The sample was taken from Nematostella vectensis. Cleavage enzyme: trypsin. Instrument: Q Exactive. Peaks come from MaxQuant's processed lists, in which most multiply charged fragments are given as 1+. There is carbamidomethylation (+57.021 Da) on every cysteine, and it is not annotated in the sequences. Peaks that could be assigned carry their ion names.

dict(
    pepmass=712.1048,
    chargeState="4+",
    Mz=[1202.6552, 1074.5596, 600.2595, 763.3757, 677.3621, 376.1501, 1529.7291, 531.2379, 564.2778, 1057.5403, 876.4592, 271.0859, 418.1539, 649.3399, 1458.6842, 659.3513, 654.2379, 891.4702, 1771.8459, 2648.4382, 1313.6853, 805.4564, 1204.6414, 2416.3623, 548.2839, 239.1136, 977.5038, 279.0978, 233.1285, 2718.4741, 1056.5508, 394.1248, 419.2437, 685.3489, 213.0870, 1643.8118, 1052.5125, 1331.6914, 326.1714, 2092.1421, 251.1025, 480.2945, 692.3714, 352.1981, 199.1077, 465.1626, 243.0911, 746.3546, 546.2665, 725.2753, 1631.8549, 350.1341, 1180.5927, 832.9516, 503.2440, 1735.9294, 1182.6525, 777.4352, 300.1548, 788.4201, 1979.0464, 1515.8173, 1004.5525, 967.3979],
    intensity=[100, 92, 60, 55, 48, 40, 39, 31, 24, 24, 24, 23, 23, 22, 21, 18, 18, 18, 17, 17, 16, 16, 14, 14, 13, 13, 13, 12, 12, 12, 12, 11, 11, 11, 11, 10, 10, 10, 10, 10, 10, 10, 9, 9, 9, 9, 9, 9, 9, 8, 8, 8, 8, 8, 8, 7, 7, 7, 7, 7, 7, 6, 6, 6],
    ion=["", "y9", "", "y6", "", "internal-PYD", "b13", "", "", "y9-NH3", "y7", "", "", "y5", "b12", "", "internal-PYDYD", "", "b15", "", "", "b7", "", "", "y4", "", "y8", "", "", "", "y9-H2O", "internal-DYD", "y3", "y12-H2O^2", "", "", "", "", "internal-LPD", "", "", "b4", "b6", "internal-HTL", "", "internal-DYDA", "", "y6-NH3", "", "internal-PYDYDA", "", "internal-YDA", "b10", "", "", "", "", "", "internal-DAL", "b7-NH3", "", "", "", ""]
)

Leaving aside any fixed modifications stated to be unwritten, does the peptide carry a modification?
No.

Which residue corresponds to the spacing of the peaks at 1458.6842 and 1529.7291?
A difference of 71.0449 is observed; it matches alanine (A), residue mass 71.0371.

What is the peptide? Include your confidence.
KHTLPDLPYDYDALEPTINTEIMR
Match probability: 0.99

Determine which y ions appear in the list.
y3, y4, y5, y6, y7, y8 and y9.

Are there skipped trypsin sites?
The enzyme failed to cut after K1, giving a count of 1.

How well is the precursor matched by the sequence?
We calculate m/z 712.1074, so the error is -3.6 ppm.